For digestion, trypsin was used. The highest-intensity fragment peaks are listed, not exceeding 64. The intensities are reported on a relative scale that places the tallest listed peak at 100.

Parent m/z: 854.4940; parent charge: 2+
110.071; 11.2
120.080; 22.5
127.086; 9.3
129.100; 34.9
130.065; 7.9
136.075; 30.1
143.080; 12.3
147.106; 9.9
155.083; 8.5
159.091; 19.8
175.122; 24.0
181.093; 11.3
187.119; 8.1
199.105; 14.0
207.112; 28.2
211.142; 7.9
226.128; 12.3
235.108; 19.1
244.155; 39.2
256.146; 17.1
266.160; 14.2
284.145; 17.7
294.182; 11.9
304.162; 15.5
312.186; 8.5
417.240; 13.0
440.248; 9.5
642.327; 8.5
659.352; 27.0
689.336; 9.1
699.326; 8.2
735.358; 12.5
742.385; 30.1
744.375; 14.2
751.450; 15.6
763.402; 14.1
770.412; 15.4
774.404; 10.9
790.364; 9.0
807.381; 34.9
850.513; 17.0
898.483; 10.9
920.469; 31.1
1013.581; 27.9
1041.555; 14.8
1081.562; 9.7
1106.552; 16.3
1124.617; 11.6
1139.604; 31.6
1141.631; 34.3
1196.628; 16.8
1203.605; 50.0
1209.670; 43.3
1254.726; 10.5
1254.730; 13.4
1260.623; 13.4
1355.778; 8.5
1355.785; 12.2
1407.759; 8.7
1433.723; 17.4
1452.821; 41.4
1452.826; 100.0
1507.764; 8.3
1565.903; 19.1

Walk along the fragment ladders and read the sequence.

Precursor m/z 854.4940, charge 2+, neutral mass 1706.973 Da.

In the y series, reading runs from the C-terminus and begins at water plus a proton (19.018):
y ion 751.450: +732.432 = an unread stretch
y ion 850.513: +99.063 = V
y ion 1013.581: +163.068 = Y
y ion 1141.631: +128.050 = Q
y ion 1254.726: +113.095 = L/I
y ion 1355.778: +101.052 = T
y ion 1452.821: +97.043 = P
y ion 1565.903: +113.082 = L/I
Last y -> MH+ (whole peptide): 142.08 = possibly A + A

What the steps support is [gap 142.08]LPTLQYV[gap 732.432]; they leave the rest open. Leu and Ile weigh the same, so both are written L.

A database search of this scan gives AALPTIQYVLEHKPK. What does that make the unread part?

AA weighs 142.074, for the gap of 142.08.
LEHKPK weighs 732.428, for the gap of 732.432.
The peptide's calculated mass is 1706.972 Da.

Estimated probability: 99%
Identified fragments:
m/z 1452.821: y12
m/z 129.100: y1-H2O
m/z 1141.631: y9
m/z 136.075: Imm-Y
m/z 1013.581: y8
m/z 1565.903: y13
m/z 850.513: y7
m/z 751.450: y6
m/z 417.240: y7-NH3^2
m/z 143.080: b2
m/z 1124.617: y9-NH3
m/z 110.071: Imm-H
m/z 1254.726: y10
m/z 440.248: PTIQ internal
m/z 1355.778: y11